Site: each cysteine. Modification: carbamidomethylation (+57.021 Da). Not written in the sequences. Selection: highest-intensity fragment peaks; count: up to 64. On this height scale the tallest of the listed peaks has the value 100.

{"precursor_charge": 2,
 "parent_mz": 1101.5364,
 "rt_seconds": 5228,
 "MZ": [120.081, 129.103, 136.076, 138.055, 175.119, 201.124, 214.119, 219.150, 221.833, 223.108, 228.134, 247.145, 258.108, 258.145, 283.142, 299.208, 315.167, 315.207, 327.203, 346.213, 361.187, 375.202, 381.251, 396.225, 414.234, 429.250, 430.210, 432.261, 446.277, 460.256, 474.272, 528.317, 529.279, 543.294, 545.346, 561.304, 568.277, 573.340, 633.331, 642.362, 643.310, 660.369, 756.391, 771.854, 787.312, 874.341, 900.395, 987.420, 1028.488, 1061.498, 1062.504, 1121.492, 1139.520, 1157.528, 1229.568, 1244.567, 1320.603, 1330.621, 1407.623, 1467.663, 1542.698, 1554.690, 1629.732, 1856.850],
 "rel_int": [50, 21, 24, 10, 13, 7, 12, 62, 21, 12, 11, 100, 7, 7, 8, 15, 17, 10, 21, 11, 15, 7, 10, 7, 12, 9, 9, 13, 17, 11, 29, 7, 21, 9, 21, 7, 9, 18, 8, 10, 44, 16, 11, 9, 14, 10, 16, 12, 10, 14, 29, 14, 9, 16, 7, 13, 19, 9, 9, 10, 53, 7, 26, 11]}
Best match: VFVGGLSPDTSEEQIKEYFG
Estimated probability: 99%
Mods: none; Precursor error: +2.5 ppm; Explained intensity: 58%; Cleavages seen: 10 of 19; From protein: Heterogeneous nuclear ribonucleoprotein D-like (HNRNPDL, O14979); Location: 235-254; Taxon: Homo sapiens; Neutral mass: 2201.058 Da
Ions assigned: {"b2": 247.15, "a2": 219.15, "y13": 1542.70, "Imm-F": 120.08, "y5": 643.31, "y14": 1629.73, "Imm-Y": 136.08, "a6": 545.35, "int VGGL": 327.20, "b6": 573.34, "int GGLS": 315.17, "b7": 660.37, "int FVGG": 361.19, "a5": 432.26, "int VGG": 214.12, "y2": 223.11, "y17": 1856.85, "b5": 460.26, "int GGL": 228.13, "b3": 346.21, "y6": 756.39, "b7-H2O": 642.36, "int KEYF": 568.28, "y11": 1330.62, "y13 2+": 771.85, "int LS": 201.12, "int KE": 258.15, "int EQ": 258.11, "y10": 1229.57}

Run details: The sample derives from Homo sapiens. Experimental condition: material: kidney tissue; method: LC-MS/MS, Q Exactive HF. Fragmentation | HCD.